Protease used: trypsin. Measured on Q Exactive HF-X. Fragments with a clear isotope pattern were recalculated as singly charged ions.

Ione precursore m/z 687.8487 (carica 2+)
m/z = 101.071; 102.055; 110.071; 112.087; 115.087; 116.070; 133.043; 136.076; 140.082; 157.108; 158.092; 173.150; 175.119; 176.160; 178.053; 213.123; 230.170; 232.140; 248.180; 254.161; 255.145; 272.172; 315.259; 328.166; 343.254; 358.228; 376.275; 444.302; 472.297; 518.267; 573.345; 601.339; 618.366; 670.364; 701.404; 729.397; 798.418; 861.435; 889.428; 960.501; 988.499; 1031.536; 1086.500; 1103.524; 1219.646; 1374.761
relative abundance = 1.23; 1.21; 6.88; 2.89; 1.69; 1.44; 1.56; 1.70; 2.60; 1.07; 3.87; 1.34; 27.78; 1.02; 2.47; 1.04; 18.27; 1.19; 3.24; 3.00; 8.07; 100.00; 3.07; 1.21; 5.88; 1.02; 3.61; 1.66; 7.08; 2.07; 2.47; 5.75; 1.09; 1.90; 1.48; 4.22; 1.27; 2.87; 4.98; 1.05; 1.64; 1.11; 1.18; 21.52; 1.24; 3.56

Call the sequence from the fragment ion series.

Neutral precursor mass: 1373.683 Da, from m/z 687.8487 at charge 2+.

b ladder, starting at 1.007 for a proton, read from the N-terminus:
b1 343.254: +342.247 = L/I with the terminal +229.16
b2 472.297: +129.043 = E
b3 601.339: +129.042 = E
b4 729.397: +128.058 = Q
b5 889.428: +160.031 = C(+57.02)
b6 988.499: +99.071 = V
b7 1103.524: +115.025 = D
Taking water and the last b ion from MH+ leaves 253.16 = possibly P + R

Combined: (tmt)-LEEQC(cam)VD<253.16>. These steps give only the mass of each gap. Any L could be I.

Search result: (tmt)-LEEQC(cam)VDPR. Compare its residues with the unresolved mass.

253.16 Da is PR, whose residues add up to 253.154.
Its calculated mass is 1373.681 Da, and the precursor gives 1373.683.

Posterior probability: 0.99
Marked peaks: y2+ = 272.172, y1+ = 175.119, b7+ = 1103.524, intact tag = 230.170, y2-NH3+ = 255.145, b2+ = 472.297, b1+ = 343.254, b3+ = 601.339, b5+ = 889.428, b4+ = 729.397, y1-NH3+ = 158.092, a1+ = 315.259, y2-H2O+ = 254.161, R-NH3 immonium = 112.087, a5+ = 861.435, a3+ = 573.345, a2+ = 444.302, b6+ = 988.499, C(cam) immonium = 133.043, a4+ = 701.404, Q immonium = 101.071, E immonium = 102.055, b7-NH3+ = 1086.500, y1-H2O+ = 157.108, a6+ = 960.501